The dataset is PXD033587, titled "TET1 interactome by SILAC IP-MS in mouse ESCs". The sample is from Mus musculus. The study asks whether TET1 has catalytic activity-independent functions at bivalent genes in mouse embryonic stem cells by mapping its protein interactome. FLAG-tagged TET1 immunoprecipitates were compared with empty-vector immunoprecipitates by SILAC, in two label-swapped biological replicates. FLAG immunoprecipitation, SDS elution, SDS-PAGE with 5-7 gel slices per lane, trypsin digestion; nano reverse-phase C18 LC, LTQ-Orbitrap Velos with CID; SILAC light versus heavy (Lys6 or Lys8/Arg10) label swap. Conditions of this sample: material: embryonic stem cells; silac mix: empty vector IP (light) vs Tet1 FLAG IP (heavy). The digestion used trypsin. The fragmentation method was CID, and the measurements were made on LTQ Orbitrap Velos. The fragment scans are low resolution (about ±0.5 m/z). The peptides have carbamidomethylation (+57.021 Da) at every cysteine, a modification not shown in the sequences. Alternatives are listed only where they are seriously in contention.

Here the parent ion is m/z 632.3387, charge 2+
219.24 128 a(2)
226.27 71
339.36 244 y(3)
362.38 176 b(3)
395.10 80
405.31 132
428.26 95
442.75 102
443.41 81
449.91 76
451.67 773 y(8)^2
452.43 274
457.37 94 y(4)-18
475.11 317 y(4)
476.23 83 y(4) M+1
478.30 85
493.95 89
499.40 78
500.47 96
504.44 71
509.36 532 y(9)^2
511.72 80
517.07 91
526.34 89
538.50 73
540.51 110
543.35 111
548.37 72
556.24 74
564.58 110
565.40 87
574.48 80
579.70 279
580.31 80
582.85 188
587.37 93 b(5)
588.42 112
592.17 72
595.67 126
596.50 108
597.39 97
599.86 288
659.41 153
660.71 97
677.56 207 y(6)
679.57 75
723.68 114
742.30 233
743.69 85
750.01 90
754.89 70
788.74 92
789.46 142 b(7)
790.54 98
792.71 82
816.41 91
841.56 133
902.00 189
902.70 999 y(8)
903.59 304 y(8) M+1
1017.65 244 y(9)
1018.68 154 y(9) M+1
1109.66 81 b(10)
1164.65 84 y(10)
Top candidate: VFDPQSDK(+8.01)PSK(+8.01)
Probability: 99%
Other contenders: none in contention
Theoretical neutral mass: 1262.6478 Da
Share of listed intensity explained: 47%
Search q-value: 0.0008
Species: Mus musculus
Order taken from the database: P4-Q5, S6-D7, P9-S10